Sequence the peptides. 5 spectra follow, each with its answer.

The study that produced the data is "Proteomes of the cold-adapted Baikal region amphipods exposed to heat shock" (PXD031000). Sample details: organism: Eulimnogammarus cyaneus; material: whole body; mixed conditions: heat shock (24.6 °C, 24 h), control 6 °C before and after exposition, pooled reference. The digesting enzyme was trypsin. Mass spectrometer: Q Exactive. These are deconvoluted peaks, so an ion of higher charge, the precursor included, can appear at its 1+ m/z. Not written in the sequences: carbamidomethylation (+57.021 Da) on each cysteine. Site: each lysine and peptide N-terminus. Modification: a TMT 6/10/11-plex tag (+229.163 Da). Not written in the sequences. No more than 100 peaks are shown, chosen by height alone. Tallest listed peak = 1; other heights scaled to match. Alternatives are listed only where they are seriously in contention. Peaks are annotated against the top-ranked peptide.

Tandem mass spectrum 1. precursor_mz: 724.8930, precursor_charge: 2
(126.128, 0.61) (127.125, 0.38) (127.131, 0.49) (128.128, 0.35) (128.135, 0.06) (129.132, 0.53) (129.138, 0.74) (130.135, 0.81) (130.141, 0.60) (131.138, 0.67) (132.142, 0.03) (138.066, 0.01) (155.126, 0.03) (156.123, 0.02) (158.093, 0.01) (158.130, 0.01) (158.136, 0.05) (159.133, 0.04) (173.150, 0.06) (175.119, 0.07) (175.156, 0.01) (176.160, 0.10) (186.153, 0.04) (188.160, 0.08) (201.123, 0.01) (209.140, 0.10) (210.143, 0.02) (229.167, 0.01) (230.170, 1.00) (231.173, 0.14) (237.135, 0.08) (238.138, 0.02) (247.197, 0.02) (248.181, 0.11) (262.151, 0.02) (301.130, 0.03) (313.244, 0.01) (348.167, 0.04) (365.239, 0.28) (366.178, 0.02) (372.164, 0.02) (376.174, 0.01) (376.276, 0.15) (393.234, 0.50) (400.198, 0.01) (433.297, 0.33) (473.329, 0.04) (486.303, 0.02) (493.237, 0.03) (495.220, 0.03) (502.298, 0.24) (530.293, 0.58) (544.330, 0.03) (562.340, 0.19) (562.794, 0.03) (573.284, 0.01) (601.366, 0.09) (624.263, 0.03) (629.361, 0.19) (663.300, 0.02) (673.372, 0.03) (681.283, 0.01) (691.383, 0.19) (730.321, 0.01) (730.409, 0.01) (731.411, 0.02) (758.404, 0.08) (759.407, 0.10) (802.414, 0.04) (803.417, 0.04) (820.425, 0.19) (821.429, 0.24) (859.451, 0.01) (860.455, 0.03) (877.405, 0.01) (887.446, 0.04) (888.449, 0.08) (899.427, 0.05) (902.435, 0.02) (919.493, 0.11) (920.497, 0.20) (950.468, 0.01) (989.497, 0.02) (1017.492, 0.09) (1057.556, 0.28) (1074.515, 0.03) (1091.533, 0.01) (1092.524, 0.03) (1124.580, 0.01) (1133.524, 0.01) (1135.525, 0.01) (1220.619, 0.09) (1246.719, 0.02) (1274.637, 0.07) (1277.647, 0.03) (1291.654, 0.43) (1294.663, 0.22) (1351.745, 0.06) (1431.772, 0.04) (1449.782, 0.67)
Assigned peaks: reporter ion at 126.128; reporter ion at 127.125; reporter ion at 127.131; reporter ion at 128.128; reporter ion at 128.135; reporter ion at 129.132; reporter ion at 129.138; reporter ion at 130.135; reporter ion at 130.141; reporter ion at 131.138; reporter ion M+1 at 132.142; tag ion at 230.170; tag ion M+1 at 231.173; internal-HVE-H2O at 348.167; a1 at 365.239; internal-HVE at 366.178; y1 at 376.276; b1 at 393.234; y2 at 433.297; internal-HVEE at 495.220; a2 at 502.298; b2 at 530.293; y3-H2O at 544.330; y3 at 562.340; a3 at 601.366; b3 at 629.361; y4-H2O at 673.372; y4 at 691.383; a4 at 730.409; b4 at 758.404; y5-H2O at 802.414; y5 at 820.425; a5 at 859.451; b5 at 887.446; y6 at 919.493
Best match: YHVEEEGK
Confidence in the match: very strong
Competing matches: none close
Molecular formula: C59[13C]8H103N13[15N]2O20
Share of listed intensity explained: 70%
Order not shown by the fragments: none

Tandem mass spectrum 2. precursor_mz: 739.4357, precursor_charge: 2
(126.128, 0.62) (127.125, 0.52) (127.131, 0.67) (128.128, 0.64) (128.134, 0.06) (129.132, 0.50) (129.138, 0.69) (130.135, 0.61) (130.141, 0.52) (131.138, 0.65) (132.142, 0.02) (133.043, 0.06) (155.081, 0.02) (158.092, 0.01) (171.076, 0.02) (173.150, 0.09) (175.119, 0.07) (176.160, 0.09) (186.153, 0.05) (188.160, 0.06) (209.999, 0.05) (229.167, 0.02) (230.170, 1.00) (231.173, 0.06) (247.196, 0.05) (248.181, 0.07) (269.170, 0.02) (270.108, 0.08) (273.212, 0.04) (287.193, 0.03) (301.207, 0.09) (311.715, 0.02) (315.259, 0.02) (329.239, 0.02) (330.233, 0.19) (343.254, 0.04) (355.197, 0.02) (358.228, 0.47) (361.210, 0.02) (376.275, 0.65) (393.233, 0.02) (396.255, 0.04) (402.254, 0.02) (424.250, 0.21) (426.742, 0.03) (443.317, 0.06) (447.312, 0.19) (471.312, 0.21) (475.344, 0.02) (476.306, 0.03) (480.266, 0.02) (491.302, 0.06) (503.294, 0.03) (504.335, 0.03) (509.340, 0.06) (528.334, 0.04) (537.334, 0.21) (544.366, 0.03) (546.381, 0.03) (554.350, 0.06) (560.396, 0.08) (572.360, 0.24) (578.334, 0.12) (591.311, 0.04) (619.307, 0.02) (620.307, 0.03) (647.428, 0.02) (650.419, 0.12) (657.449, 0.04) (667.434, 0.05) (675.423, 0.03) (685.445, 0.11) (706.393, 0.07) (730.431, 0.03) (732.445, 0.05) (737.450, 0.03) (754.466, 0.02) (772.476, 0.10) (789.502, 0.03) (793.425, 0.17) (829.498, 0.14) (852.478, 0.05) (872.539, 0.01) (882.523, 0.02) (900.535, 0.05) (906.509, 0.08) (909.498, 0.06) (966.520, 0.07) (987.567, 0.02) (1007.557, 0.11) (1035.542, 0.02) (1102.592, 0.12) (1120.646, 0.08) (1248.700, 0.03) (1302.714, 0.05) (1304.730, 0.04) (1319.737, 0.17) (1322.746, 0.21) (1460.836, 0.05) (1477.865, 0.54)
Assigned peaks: reporter ion at 126.128; reporter ion at 127.125; reporter ion at 127.131; reporter ion at 128.128; reporter ion at 128.134; reporter ion at 129.132; reporter ion at 129.138; reporter ion at 130.135; reporter ion at 130.141; reporter ion at 131.138; reporter ion M+1 at 132.142; tag ion at 230.170; tag ion M+1 at 231.173; a1 at 330.233; b1 at 358.228; y1 at 376.275; a2 at 443.317; b2 at 471.312; y2 at 491.302; a3 at 544.366; b3-H2O at 554.350; b3 at 572.360; y3 at 578.334; a4 at 657.449; b4-H2O at 667.434; b4 at 685.445; y4 at 706.393; parent-H2O++ at 730.431; b5-H2O at 754.466; b5 at 772.476; y5 at 793.425; a6 at 872.539; b6-H2O at 882.523; b6 at 900.535; y6 at 906.509; b7 at 987.567; y7 at 1007.557; b8 at 1102.592; y8 at 1120.646; parent at 1477.865
Best match: QLTLSQSDK
Confidence in the match: very strong
Competing matches: none close
Molecular formula: C58[13C]8H114N14[15N]2O21
Share of listed intensity explained: 75%
Order not shown by the fragments: none

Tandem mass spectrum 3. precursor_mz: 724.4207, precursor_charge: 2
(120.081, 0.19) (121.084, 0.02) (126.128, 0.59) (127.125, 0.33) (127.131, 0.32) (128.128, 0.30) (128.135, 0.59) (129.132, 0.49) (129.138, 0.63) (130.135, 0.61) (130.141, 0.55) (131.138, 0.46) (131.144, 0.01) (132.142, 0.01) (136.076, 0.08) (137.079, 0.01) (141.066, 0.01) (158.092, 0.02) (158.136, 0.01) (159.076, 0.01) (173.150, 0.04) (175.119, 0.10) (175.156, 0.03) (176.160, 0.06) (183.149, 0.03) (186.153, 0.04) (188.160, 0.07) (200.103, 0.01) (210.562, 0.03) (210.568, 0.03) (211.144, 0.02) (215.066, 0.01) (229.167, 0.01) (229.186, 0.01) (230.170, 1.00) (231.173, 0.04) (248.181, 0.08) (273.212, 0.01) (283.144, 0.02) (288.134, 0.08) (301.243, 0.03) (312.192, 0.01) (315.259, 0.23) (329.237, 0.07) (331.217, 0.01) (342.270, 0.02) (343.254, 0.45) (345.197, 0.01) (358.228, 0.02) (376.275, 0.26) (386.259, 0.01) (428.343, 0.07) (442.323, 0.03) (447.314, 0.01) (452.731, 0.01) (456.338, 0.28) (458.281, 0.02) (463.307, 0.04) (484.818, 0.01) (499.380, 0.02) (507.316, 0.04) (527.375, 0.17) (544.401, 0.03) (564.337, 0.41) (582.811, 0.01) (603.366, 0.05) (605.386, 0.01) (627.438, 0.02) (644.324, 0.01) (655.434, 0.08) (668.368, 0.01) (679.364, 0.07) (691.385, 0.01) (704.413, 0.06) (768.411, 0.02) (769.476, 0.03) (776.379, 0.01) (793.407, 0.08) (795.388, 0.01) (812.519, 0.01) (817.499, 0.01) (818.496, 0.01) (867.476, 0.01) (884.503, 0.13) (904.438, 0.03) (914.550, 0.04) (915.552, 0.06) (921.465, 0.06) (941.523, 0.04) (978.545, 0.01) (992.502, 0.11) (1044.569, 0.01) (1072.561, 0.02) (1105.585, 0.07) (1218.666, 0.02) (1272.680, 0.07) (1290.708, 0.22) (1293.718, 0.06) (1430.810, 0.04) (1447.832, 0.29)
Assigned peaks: reporter ion at 126.128; reporter ion at 127.125; reporter ion at 127.131; reporter ion at 128.128; reporter ion at 128.135; reporter ion at 129.132; reporter ion at 129.138; reporter ion at 130.135; reporter ion at 130.141; reporter ion at 131.138; reporter ion at 131.144; reporter ion M+1 at 132.142; internal-AQ at 200.103; tag ion at 230.170; tag ion M+1 at 231.173; a1 at 315.259; b1 at 343.254; y1 at 376.275; a2 at 428.343; b2 at 456.338; a3 at 499.380; y2 at 507.316; b3 at 527.375; y3 at 564.337; a4 at 627.438; b4 at 655.434; y4 at 679.364; b5 at 769.476; y5-NH3 at 776.379; y5 at 793.407; b6-NH3 at 867.476; b6 at 884.503; y6-NH3 at 904.438; y6 at 921.465; b7 at 941.523; y7 at 992.502; a8 at 1044.569; b8 at 1072.561; y8 at 1105.585; parent at 1447.832
Best match: LLAQNDGMK
Confidence in the match: very strong
Competing matches: none close
Molecular formula: C57[13C]8H112N14[15N]2O18S
Share of listed intensity explained: 81%
Order not shown by the fragments: none

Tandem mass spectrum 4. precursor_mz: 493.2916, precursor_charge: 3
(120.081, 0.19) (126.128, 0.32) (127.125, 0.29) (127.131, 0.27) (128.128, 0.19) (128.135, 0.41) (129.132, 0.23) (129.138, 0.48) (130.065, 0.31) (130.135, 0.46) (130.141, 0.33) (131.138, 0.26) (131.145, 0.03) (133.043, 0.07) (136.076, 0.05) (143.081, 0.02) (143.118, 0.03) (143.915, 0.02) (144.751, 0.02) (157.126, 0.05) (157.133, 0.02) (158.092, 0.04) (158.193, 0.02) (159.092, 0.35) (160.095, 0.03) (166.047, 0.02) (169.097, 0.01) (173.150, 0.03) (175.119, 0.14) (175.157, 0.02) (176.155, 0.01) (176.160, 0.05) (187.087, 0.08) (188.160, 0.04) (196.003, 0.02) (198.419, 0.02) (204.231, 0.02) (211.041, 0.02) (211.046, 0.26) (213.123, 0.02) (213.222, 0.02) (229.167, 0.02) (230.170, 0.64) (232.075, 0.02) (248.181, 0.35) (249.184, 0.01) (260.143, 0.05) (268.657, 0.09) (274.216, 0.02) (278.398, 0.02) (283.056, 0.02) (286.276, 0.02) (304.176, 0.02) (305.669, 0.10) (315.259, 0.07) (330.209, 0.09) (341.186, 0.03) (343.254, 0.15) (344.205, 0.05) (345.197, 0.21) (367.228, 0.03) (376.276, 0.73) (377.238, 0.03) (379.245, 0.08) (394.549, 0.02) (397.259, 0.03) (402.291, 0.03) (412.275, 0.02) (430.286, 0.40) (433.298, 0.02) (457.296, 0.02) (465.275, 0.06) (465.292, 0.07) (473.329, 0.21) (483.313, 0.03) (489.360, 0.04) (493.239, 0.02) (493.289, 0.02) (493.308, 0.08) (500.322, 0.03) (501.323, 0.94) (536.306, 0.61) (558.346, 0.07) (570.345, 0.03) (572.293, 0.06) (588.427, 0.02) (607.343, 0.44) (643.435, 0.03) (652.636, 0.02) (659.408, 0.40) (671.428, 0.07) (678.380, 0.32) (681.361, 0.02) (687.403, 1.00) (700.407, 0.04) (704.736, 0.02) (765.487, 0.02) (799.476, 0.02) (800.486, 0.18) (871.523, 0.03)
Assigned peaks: reporter ion at 126.128; reporter ion at 127.125; reporter ion at 127.131; reporter ion at 128.128; reporter ion at 128.135; reporter ion at 129.132; reporter ion at 129.138; reporter ion at 130.135; reporter ion at 130.141; reporter ion at 131.138; reporter ion at 131.145; imm. C(cam) at 133.043; internal-AA at 143.081; imm. W at 159.092; imm. W M+1 at 160.095; tag ion at 230.170; internal-AC at 232.075; y2-NH3++ at 260.143; y2++ at 268.657; y3++ at 304.176; a1 at 315.259; b1 at 343.254; y1 at 376.276; a2 at 402.291; b2-H2O at 412.275; b2 at 430.286; a3 at 473.329; b3-H2O at 483.313; parent+++ at 493.289; b3 at 501.323; y2 at 536.306; y3 at 607.343; a4 at 659.408; y4 at 678.380; b4 at 687.403; b5 at 800.486; b6 at 871.523
Best match: LSAWLAACK
Confidence in the match: very strong
Competing matches: none close
Molecular formula: C62[13C]8H114N14[15N]2O16S
Share of listed intensity explained: 75%
Order not shown by the fragments: none

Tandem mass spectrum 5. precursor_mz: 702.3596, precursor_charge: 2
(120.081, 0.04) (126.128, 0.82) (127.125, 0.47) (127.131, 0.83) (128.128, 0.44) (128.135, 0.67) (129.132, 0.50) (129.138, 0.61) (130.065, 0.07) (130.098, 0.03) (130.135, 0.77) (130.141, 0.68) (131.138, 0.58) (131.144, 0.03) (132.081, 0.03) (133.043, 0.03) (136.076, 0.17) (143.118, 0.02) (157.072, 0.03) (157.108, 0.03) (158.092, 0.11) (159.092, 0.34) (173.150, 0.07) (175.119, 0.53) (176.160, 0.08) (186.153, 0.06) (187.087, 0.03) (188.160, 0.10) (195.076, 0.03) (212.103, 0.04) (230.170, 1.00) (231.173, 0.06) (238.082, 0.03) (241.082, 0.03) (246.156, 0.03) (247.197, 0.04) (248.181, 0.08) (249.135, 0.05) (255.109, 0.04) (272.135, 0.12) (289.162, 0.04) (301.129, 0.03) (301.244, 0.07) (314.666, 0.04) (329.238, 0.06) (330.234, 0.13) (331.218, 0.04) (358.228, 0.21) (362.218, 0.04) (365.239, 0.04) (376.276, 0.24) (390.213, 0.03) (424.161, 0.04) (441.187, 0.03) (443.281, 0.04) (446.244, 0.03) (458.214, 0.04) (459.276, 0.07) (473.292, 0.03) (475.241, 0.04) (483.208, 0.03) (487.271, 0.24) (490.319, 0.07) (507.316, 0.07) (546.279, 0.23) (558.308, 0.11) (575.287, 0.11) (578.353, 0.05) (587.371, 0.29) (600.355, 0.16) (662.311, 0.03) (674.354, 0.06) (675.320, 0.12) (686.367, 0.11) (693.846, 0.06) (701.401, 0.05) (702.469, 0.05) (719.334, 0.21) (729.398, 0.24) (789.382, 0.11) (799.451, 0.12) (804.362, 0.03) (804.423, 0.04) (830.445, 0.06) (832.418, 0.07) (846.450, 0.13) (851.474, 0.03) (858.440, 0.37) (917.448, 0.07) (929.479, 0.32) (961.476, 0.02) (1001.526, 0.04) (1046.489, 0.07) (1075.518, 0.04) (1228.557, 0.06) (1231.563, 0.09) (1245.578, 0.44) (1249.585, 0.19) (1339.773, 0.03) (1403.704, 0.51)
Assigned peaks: reporter ion at 126.128; reporter ion at 127.125; reporter ion at 127.131; reporter ion at 128.128; reporter ion at 128.135; reporter ion at 129.132; reporter ion at 129.138; reporter ion at 130.135; reporter ion at 130.141; reporter ion at 131.138; reporter ion at 131.144; y1-H2O at 157.108; y1-NH3 at 158.092; imm. W at 159.092; y1 at 175.119; tag ion at 230.170; tag ion M+1 at 231.173; y2-NH3 at 272.135; y2 at 289.162; a1 at 330.234; b1 at 358.228; y3-NH3 at 458.214; a2 at 459.276; y3 at 475.241; b2 at 487.271; y4 at 546.279; b3 at 600.355; y5 at 675.320; parent-NH3++ at 693.846; a4 at 701.401; b4 at 729.398; y6 at 804.362; a5 at 830.445; b5 at 858.440; y7 at 917.448; b6 at 929.479; y8 at 1046.489; parent at 1403.704
Best match: QELEEAWNR
Confidence in the match: very strong
Competing matches: none close
Molecular formula: C58[13C]4H95N16[15N]O20
Share of listed intensity explained: 72%
Order not shown by the fragments: none